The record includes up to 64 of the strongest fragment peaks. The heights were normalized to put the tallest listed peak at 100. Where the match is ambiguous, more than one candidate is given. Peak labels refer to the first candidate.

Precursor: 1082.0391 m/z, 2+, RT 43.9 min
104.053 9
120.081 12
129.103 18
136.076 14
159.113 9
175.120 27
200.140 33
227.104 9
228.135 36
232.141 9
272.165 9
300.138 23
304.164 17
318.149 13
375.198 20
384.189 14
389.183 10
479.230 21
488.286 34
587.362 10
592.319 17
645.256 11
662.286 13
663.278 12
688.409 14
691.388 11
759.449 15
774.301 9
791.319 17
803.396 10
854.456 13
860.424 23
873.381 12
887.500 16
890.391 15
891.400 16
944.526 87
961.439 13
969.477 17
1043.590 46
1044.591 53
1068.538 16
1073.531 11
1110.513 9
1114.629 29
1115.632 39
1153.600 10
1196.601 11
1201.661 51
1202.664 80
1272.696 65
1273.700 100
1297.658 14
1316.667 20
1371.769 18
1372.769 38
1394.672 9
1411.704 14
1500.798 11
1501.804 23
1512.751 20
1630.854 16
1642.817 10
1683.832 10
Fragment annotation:
479.230 → y4
592.319 → y5 +I
691.388 → y6 +V
854.456 → y7 +Y
969.477 → y8 +D
1068.538 → y9 +V
1196.601 → y10 +Q
1297.658 → y11 +T
1411.704 → y12 +N
1512.751 → y13 +T
318.149 → b3 +MSV
129.103 → y1-H2O
1394.672 → y12-NH3
300.138 → b3-H2O
1073.531 → precursor-NH3 2+
104.053 → M immonium
136.076 → Y immonium
Call: MSVYGLTNTQVDYVINSMK (almost certain)
Error: +11.5 ppm
Organism: Methanococcus maripaludis
Stretches of unproven order: M1-V3, Y4-L6, N16-K19
Apparently also in the isolation window: NISSMEEVASAVGQATVLAER (2+, m/z 1081.55): y1 175.120, b2 228.135, y2 304.164, y4 488.286, b6 662.286, y6 688.409, y7 759.449, y8 887.500, y9 944.526, b9 961.439, y10 1043.590, y11 1114.629, y12 1201.661, y13 1272.696, y14 1371.769

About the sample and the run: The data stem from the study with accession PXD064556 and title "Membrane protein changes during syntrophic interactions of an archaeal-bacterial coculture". The study covers Nitratidesulfovibrio vulgaris str. Hildenborough and Methanococcus maripaludis S2. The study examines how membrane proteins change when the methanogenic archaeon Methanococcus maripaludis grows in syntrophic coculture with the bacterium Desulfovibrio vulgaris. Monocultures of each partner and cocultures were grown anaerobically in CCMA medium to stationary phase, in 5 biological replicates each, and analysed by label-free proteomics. Experimental condition: material: whole cells; medium: CCMA medium, anaerobic, 37 °C; time: stationary phase. The protease used was trypsin. Setup: Orbitrap Exploris 480, HCD.